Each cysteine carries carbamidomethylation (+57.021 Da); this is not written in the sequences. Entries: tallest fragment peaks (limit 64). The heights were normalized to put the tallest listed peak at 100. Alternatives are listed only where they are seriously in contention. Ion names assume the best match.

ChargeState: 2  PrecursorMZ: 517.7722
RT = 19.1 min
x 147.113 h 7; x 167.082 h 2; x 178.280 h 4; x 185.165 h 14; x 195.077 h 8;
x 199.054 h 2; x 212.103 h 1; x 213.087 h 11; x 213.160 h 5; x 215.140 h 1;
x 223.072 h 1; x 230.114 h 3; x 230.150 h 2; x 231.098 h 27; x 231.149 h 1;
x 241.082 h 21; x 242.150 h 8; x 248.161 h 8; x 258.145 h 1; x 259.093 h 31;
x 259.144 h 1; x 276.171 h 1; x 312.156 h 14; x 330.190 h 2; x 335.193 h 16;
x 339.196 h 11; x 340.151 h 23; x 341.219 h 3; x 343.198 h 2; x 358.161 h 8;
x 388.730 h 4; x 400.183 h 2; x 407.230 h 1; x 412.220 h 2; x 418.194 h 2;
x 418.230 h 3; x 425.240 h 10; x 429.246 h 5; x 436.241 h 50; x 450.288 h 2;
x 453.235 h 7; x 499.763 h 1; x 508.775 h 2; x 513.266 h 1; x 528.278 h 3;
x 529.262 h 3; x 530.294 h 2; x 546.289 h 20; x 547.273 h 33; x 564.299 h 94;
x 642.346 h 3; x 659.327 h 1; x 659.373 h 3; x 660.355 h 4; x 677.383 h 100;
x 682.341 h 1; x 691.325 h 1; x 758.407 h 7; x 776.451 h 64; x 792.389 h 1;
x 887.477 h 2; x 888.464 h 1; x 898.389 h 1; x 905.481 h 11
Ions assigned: y1 147.113; internal-VI-CO 185.165; internal-QT-H2O 212.103; internal-VI 213.160; internal-QT 230.114; y2-H2O 230.150; a2 231.098; b2-H2O 241.082; internal-IQ 242.150; y2 248.161; b2 259.093; y6-H2O²⁺ 330.190; y3 335.193; y6²⁺ 339.196; b3-H2O 340.151; internal-VIQ 341.219; internal-IQT 343.198; b3 358.161; y7²⁺ 388.730; internal-QTST 418.194; y4-H2O 418.230; y4 436.241; b4-H2O 453.235; y5-H2O 546.289; y5-NH3 547.273; y5 564.299; y6-H2O 659.373; y6-NH3 660.355; y6 677.383; b6-H2O 682.341; y7 776.451; y8-H2O 887.477; y8-NH3 888.464
Top candidate: EEVIQTSTK (0.99)
Modifications: none
Calculated mass: 1033.5292 Da
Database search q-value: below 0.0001
Protein match: Outer kinetochore KNL1 complex subunit KNL1 (KNL1, Q8NG31)
Protein positions: 1394-1402
Species: Homo sapiens
Measured neutral mass: 1033.530 Da
Residues the ladder does not order: none

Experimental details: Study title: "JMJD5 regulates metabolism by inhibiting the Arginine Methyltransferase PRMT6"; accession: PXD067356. Species in the dataset: Homo sapiens and Mus musculus. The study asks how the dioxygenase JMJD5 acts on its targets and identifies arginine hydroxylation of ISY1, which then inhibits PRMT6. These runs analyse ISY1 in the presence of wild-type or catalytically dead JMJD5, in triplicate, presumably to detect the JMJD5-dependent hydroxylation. Sample conditions: genotype: JMJD5 wild type. The digesting enzyme was trypsin. Instrument used: Orbitrap Fusion Lumos. Fragmentation used: HCD.